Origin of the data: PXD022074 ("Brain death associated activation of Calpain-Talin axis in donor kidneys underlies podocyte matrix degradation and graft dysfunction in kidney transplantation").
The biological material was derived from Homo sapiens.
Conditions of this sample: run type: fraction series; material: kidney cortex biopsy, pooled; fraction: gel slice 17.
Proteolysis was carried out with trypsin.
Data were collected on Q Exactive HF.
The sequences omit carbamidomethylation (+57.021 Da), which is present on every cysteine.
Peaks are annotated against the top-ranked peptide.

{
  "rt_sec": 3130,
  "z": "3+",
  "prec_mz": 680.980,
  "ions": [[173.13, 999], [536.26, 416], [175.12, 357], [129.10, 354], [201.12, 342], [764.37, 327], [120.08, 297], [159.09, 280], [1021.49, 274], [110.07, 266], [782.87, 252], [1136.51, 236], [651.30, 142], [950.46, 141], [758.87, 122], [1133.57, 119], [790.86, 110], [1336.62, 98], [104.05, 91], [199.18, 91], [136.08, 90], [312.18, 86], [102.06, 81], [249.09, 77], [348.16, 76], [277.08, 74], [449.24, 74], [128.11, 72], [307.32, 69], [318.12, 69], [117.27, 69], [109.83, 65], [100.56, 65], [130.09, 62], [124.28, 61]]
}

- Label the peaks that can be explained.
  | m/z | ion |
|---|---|
| 102.06 | immonium E |
| 104.05 | immonium M |
| 110.07 | immonium H |
| 159.09 | immonium W |
| 173.13 | a2 |
| 175.12 | y1 |
| 201.12 | b2 |
| 249.09 | internal M(+15.99)E-CO |
| 277.08 | internal M(+15.99)E |
| 312.18 | y2 |
| 348.16 | b3 |
| 449.24 | y3 |
| 536.26 | y4 |
| 651.30 | y5 |
| 764.37 | y6 |
| 782.87 | y13^2+ |
| 950.46 | y7 |
| 1021.49 | y8 |
| 1136.51 | y9 |
| 1336.62 | y11 |

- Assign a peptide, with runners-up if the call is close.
  SIM(+15.99)EPMSLDAWLDSHHR
ID confidence: 0.95

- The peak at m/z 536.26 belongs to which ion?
  That's y4 at m/z 536.26, in other words the last 4 residues (SHHR), charge 1+.